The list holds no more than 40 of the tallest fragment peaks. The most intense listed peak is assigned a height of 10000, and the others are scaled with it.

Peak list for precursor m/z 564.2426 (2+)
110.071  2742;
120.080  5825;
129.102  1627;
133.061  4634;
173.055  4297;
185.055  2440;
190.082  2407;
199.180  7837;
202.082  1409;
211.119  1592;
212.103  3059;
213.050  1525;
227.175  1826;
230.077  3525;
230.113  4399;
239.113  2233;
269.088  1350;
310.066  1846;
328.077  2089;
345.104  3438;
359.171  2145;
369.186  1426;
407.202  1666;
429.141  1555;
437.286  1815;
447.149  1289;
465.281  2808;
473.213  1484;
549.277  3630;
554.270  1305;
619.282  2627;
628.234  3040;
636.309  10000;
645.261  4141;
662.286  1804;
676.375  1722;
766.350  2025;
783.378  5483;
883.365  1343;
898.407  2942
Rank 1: DNDFSYRPN 0.99
Elemental formula: C48H66N14O18
Precursor mass error: +2.4 ppm
Share of listed intensity explained: 53%
Bonds covered: 6 of 8
Protein match: General transcription factor 3C polypeptide 6 (GTF3C6, Q969F1)
Measured neutral mass: 1126.471 Da
Order not shown by the fragments: D1-N2, Y6-R7
Peak labels:
133.061	y1 +N
230.113	y2 +P
549.277	y4 +YR
636.309	y5 +S
783.378	y6 +F
898.407	y7 +D
230.077	b2 +DN
345.104	b3 +D
212.103	y2-H2O
369.186	y3-NH3
619.282	y5-NH3
766.350	y6-NH3
213.050	b2-NH3
328.077	b3-NH3
202.082	a2
407.202	SYR internal
554.270	FSYR internal
120.080	F immonium

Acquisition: The analysed material came from Homo sapiens. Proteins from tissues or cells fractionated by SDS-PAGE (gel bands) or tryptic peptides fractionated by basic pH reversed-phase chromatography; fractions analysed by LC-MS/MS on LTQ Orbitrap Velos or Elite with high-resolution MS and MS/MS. Recorded for this sample: clinical group: histologically normal; time: adult; material: B cells; extract: basic reversed-phase peptide fractionation; method: basic reversed-phase fractionation, LTQ Orbitrap Elite; fraction: 18. Fragmentation method: HCD.